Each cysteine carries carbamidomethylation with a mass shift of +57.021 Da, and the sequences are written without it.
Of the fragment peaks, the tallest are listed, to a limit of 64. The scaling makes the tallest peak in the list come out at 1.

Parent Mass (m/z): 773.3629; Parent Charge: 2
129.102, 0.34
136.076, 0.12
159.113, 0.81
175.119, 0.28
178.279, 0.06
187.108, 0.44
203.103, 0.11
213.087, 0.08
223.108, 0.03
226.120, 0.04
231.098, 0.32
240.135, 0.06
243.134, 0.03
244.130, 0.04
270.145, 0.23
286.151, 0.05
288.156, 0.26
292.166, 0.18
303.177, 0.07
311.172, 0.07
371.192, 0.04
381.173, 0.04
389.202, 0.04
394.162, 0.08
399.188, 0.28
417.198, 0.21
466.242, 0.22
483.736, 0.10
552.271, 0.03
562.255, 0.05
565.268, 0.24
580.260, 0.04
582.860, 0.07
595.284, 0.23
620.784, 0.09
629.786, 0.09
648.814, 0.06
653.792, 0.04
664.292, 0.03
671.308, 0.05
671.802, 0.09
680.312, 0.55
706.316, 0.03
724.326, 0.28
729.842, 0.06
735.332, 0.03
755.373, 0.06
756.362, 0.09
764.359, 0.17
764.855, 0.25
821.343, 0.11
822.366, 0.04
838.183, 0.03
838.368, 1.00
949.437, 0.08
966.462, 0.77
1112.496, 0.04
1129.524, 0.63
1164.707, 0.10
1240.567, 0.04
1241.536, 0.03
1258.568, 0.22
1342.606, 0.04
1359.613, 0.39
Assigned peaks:
175.12	y1 +R
303.18	y2 +Q
466.24	y3 +Y
595.28	y4 +E
724.33	y5 +E
838.37	y6 +N
966.46	y7 +K
483.74	y7++
1129.52	y8 +Y
565.27	y8++
1258.57	y9 +E
629.79	y9++
1359.61	y10 +T
680.31	y10++
729.84	y11++ +V
187.11	b2 +SV
288.16	b3 +T
417.20	b4 +E
580.26	b5 +Y
286.15	y2-NH3
706.32	y5-H2O
821.34	y6-NH3
949.44	y7-NH3
1112.50	y8-NH3
1240.57	y9-H2O
1241.54	y9-NH3
620.78	y9-H2O++
671.31	y10-H2O++
671.80	y10-NH3++
270.15	b3-H2O
399.19	b4-H2O
562.26	b5-H2O
159.11	a2
389.20	a4
764.36	p-H2O++
764.86	p-NH3++
203.10	int TE-CO
213.09	int TE-H2O
231.10	int TE
292.17	int YK
394.16	int TEY
136.08	immonium Y
Rank 1: SVTEYKNEEYQR
Reliability: high, 99%
Runners-up: n/a
Mods: none
Protein: YTH domain-containing protein 1 (Ythdc1, E9Q5K9)
Organism: Mus musculus

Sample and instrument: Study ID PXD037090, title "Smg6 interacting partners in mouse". Organism: Mus musculus. Sample details: material: chromatoid body from testis; genotype: control (Smg6 floxed, Ngn3-Cre negative); extract: DDX4 immunoprecipitation (chromatoid body isolation). The peptides come from proteins digested with trypsin. Fragmentation by HCD; spectra measured on LTQ Orbitrap Elite.